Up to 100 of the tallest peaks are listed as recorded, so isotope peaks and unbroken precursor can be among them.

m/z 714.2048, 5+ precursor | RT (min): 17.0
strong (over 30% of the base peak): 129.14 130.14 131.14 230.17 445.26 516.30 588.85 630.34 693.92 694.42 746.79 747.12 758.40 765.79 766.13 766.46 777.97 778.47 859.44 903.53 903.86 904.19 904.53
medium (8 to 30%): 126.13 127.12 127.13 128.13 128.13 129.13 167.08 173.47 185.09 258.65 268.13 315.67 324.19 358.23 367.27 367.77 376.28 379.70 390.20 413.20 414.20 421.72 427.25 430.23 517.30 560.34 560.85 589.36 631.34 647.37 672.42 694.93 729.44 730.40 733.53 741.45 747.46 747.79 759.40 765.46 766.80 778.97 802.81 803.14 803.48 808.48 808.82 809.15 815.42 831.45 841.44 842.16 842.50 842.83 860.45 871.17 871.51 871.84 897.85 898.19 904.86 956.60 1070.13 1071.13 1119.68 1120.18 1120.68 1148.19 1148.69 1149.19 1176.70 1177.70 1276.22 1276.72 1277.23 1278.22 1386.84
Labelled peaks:
ion	m/z
y_1	376.28
y_2	733.53
y_2++	367.27
y_6	1119.68
y_6++	560.34
y_7	1176.70
y_7++	588.85
y_9	1386.84
y_9++	693.92
y_10++	729.44
y_11++	777.97
y_12++	956.60
y_15+++	746.79
y_16++	1148.19
y_16+++	765.79
y_17+++	808.48
y_18+++	842.16
y_19+++	871.17
y_20+++	903.53
b_1	358.23
b_2	445.26
b_3	516.30
b_4	630.34
b_5	758.40
b_6	859.44
b_2-H2O	427.25
b_6-H2O	841.44
a_5	730.40
a_6	831.45
internal PS-H2O	167.08
internal PS	185.09
internal QTPS	414.20
tag ion	230.17
reporter	126.13
reporter	127.12
reporter	127.13
reporter	128.13
reporter	128.13
reporter	129.13
reporter	129.14
reporter	130.14
reporter	131.14
y_2++ isotope	367.77
b_3 isotope	517.30
y_6++ isotope	560.85
y_7++ isotope	589.36
b_4 isotope	631.34
y_9++ isotope	694.42
y_9++ 2nd isotope	694.93
y_15+++ isotope	747.12
y_15+++ 2nd isotope	747.46
y_15+++ 3rd isotope	747.79
b_5 isotope	759.40
y_16+++ isotope	766.13
y_16+++ 2nd isotope	766.46
y_16+++ 3rd isotope	766.80
y_11++ isotope	778.47
y_11++ 2nd isotope	778.97
y_17+++ isotope	808.82
y_17+++ 2nd isotope	809.15
y_18+++ isotope	842.50
y_18+++ 2nd isotope	842.83
b_6 isotope	860.45
y_19+++ isotope	871.51
y_19+++ 2nd isotope	871.84
y_20+++ isotope	903.86
y_20+++ 2nd isotope	904.19
y_20+++ 3rd isotope	904.53
y_6 isotope	1120.68
y_16++ isotope	1148.69
y_16++ 2nd isotope	1149.19
y_7 isotope	1177.70
Candidate sequences:
1) (+229.16)-QSANQTPSTQGPTQK(+229.16)PAPIGPSSDK(+229.16)K(+229.16) - secure, 99%
Modified residues: a TMT 6/10/11-plex tag on the N-terminus, a TMT 6/10/11-plex tag on K15, a TMT 6/10/11-plex tag on K25 and a TMT 6/10/11-plex tag on K26; Precursor mass error: +0.0 ppm; Bonds covered: 19 of 25; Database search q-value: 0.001; Order taken from the database: P12-Q14, P18-I19, P21-D24

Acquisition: organism=Thermochaetoides thermophila. Conditions of this sample: strain: CGMCC 3.17990; material: mycelium; medium: CCM medium; time: 3 days growth; temperature: 30, 50 and 55 °C mixed in one TMT set; fraction: 4. Proteins were proteolysed with trypsin. MS/MS on Q Exactive Plus, fragmentation by HCD.